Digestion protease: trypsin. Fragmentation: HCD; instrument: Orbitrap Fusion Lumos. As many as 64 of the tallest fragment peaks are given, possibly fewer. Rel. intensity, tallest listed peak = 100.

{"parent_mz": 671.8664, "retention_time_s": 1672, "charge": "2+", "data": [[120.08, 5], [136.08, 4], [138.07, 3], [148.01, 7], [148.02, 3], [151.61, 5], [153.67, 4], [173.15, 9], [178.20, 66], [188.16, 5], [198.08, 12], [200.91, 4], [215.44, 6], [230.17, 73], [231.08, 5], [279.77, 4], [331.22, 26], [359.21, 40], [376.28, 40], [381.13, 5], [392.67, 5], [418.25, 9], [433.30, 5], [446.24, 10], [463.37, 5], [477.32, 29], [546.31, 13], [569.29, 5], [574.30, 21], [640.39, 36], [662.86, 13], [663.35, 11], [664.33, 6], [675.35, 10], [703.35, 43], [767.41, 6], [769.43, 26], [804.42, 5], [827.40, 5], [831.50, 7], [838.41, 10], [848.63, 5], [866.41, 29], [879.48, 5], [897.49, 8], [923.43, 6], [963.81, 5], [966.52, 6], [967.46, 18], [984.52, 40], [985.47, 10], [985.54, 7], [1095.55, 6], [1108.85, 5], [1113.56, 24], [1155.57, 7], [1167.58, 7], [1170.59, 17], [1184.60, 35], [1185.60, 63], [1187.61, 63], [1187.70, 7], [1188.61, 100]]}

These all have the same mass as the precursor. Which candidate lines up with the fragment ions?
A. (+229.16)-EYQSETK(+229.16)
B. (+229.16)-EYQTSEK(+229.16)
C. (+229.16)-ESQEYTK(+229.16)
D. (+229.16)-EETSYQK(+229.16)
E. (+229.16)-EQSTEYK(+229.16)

C, (+229.16)-ESQEYTK(+229.16). The number of matched b and y ions is 6 for A, 5 for B, 12 for C, 4 for D and 7 for E.

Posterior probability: 99%
Peak labels: {"imm(Y)": 136.08, "tag ion": 230.17, "a1+": 331.22, "b1+": 359.21, "y1+": 376.28, "a2+": 418.25, "b2+": 446.24, "y2+": 477.32, "a3+": 546.31, "b3+": 574.30, "y3+": 640.39, "precursor-H2O++": 662.86, "precursor-NH3++": 663.35, "a4+": 675.35, "b4+": 703.35, "y4+": 769.43, "a5+": 838.41, "b5+": 866.41, "y5-H2O+": 879.48, "y5+": 897.49, "y6-H2O+": 966.52, "b6+": 967.46, "y6+": 984.52}